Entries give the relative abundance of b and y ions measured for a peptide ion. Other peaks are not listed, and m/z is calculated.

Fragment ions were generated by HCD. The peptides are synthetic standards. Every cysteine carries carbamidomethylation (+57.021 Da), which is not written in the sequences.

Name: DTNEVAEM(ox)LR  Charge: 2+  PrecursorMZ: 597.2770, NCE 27
> m/z 175.119: 60 y_1
> m/z 217.082: 100 b_2
> m/z 288.203: 50 y_2
> m/z 331.125: 100 b_3
> m/z 435.238: 80 y_3
> m/z 460.167: 350 b_4
> m/z 489.240: 40 y_8^2
> m/z 559.236: 80 b_5
> m/z 564.281: 220 y_4
> m/z 630.273: 20 b_6
> m/z 635.318: 999 y_5
> m/z 734.387: 509 y_6
> m/z 863.429: 160 y_7
> m/z 977.472: 100 y_8

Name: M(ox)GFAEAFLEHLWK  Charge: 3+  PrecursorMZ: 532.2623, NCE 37
> m/z 147.113: 564 y_1
> m/z 205.064: 447 b_2
> m/z 292.171: 200 y_4^2
> m/z 333.192: 999 y_2
> m/z 352.133: 552 b_3
> m/z 413.235: 294 y_6^2
> m/z 423.170: 71 b_4
> m/z 446.276: 470 y_3
> m/z 486.769: 223 y_7^2
> m/z 522.287: 153 y_8^2
> m/z 552.212: 47 b_5
> m/z 583.335: 717 y_4
> m/z 622.327: 129 y_10^2
> m/z 623.249: 71 b_6
> m/z 712.378: 870 y_5
> m/z 825.462: 858 y_6
> m/z 972.530: 470 y_7
> m/z 1043.567: 353 y_8
> m/z 1172.610: 59 y_9
> m/z 1243.647: 71 y_10

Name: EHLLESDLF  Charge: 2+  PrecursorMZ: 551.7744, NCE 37
> m/z 166.086: 999 y_1
> m/z 267.109: 689 b_2
> m/z 279.170: 80 y_2
> m/z 380.193: 949 b_3
> m/z 493.277: 260 b_4
> m/z 622.320: 200 b_5
> m/z 709.352: 50 b_6
> m/z 824.378: 360 b_7
> m/z 937.463: 40 b_8

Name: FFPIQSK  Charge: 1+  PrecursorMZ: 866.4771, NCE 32
> m/z 295.144: 80 b_2
> m/z 362.203: 180 y_3
> m/z 392.197: 80 b_3
> m/z 505.281: 50 b_4
> m/z 572.340: 999 y_5
> m/z 633.340: 80 b_5
> m/z 719.409: 60 y_6
> m/z 720.372: 40 b_6

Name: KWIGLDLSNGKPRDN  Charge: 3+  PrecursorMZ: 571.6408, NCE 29
> m/z 133.061: 90 y_1
> m/z 251.124: 10 y_4^2
> m/z 315.182: 130 b_2
> m/z 343.683: 50 y_6^2
> m/z 400.704: 70 y_7^2
> m/z 404.189: 10 y_3
> m/z 428.266: 140 b_3
> m/z 444.220: 110 y_8^2
> m/z 457.261: 20 b_8^2
> m/z 485.287: 20 b_4
> m/z 500.762: 270 y_9^2
> m/z 501.242: 819 y_4
> m/z 558.276: 110 y_10^2
> m/z 598.371: 50 b_5
> m/z 614.818: 70 y_11^2
> m/z 629.337: 50 y_5
> m/z 643.328: 679 y_12^2
> m/z 686.358: 140 y_6
> m/z 699.870: 999 y_13^2
> m/z 713.398: 210 b_6
> m/z 792.910: 619 y_14^2
> m/z 800.401: 130 y_7
> m/z 826.482: 70 b_7
> m/z 887.433: 140 y_8
> m/z 913.514: 40 b_8
> m/z 1000.517: 50 y_9
> m/z 1027.557: 20 b_9
> m/z 1084.579: 40 b_10
> m/z 1115.544: 50 y_10
> m/z 1285.650: 50 y_12

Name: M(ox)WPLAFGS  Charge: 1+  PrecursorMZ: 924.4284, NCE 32
> m/z 163.071: 30 y_2
> m/z 310.140: 70 y_3
> m/z 334.122: 789 b_2
> m/z 381.177: 160 y_4
> m/z 431.175: 410 b_3
> m/z 494.261: 40 y_5
> m/z 544.259: 210 b_4
> m/z 591.314: 999 y_6
> m/z 615.296: 300 b_5
> m/z 762.364: 110 b_6

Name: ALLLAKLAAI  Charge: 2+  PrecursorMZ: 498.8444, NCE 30
> m/z 132.102: 340 y_1
> m/z 185.128: 999 b_2
> m/z 203.139: 190 y_2
> m/z 274.176: 20 y_3
> m/z 298.213: 589 b_3
> m/z 350.242: 10 y_7^2
> m/z 387.260: 50 y_4
> m/z 406.784: 60 y_8^2
> m/z 411.297: 80 b_4
> m/z 482.334: 90 b_5
> m/z 515.355: 210 y_5
> m/z 586.392: 809 y_6
> m/z 610.429: 260 b_6
> m/z 699.476: 679 y_7
> m/z 723.513: 90 b_7
> m/z 794.550: 210 b_8
> m/z 812.560: 420 y_8
> m/z 865.587: 130 b_9

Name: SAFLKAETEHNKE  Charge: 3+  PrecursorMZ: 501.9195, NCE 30
> m/z 148.060: 290 y_1
> m/z 159.076: 430 b_2
> m/z 264.132: 120 y_4^2
> m/z 276.155: 70 y_2
> m/z 306.145: 250 b_3
> m/z 328.654: 10 y_5^2
> m/z 379.177: 60 y_6^2
> m/z 390.198: 120 y_3
> m/z 419.229: 40 b_4
> m/z 443.699: 20 y_7^2
> m/z 479.217: 100 y_8^2
> m/z 527.257: 170 y_4
> m/z 543.265: 609 y_9^2
> m/z 557.780: 40 b_10^2
> m/z 599.807: 619 y_10^2
> m/z 614.801: 30 b_11^2
> m/z 656.300: 90 y_5
> m/z 673.341: 999 y_11^2
> m/z 678.849: 70 b_12^2
> m/z 708.859: 160 y_12^2
> m/z 747.404: 30 b_7
> m/z 757.348: 80 y_6
> m/z 886.390: 50 y_7
> m/z 957.427: 200 y_8
> m/z 977.494: 20 b_9
> m/z 1085.522: 50 y_9